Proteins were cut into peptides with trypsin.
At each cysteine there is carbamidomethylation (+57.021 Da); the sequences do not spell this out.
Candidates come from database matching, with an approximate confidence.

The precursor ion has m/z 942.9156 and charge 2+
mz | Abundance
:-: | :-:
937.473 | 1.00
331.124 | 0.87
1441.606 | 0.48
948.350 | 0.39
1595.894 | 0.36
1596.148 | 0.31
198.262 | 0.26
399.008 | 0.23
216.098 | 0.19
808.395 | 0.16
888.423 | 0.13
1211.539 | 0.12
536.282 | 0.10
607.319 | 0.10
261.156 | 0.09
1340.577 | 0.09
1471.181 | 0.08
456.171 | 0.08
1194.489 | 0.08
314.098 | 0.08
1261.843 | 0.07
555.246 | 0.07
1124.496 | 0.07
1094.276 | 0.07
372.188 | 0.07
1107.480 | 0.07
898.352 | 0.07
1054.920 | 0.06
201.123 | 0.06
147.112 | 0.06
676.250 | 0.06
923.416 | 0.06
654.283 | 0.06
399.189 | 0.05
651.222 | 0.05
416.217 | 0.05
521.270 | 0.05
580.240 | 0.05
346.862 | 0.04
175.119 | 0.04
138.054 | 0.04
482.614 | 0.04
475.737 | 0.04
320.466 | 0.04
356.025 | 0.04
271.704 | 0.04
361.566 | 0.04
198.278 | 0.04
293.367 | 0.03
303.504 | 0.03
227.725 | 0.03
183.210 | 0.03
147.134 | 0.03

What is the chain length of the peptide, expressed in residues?
Length: 17 residues.

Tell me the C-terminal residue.
The residue is lysine (K).

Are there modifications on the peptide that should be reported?
None.

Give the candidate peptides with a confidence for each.
* TNDITESNSDSNAFQNK [99%]

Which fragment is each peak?
331.124 = b3 | 1441.606 = y13 | 216.098 = b2 | 808.395 = y7 | 536.282 = y4 | 607.319 = y5 | 261.156 = y2 | 1340.577 = y12 | 314.098 = b3-NH3 | 1124.496 = y10 | 372.188 = y3-NH3 | 1107.480 = y10-NH3 | 147.112 = y1 | 923.416 = y8

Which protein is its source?
GRIP domain-containing protein (A0A3Q0KDD5), residues 70 to 86 (not unique: other genes encoding it, 1).